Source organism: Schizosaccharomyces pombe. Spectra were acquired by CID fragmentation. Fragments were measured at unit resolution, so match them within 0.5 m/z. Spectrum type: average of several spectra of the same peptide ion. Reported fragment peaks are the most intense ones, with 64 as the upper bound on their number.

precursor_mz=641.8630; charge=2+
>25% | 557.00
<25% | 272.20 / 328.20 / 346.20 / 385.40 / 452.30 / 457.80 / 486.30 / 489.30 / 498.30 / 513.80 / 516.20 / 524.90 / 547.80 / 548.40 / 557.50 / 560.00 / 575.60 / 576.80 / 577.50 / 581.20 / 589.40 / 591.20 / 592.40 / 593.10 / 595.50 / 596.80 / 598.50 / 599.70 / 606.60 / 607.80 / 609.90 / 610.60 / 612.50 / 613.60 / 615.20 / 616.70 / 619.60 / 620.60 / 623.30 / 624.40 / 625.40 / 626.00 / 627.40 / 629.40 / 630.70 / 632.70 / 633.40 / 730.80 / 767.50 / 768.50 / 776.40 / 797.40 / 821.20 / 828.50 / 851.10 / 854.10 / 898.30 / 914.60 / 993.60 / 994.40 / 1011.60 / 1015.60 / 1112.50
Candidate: VAPTM[Oxidation]PALTLPR 0.99
Molecular formula: C57H99N15O16S; Monoisotopic mass: 1281.7115 Da; Share of listed intensity explained: 57%
Annotation: 486.30 (y4) | 516.20 (b5) | 547.80 (y10-H2O++) | 557.00 (y10++) | 592.40 (y11++) | 632.70 (parent-H2O++) | 767.50 (y7) | 768.50 (y7 isotope) | 914.60 (y8) | 1011.60 (b10)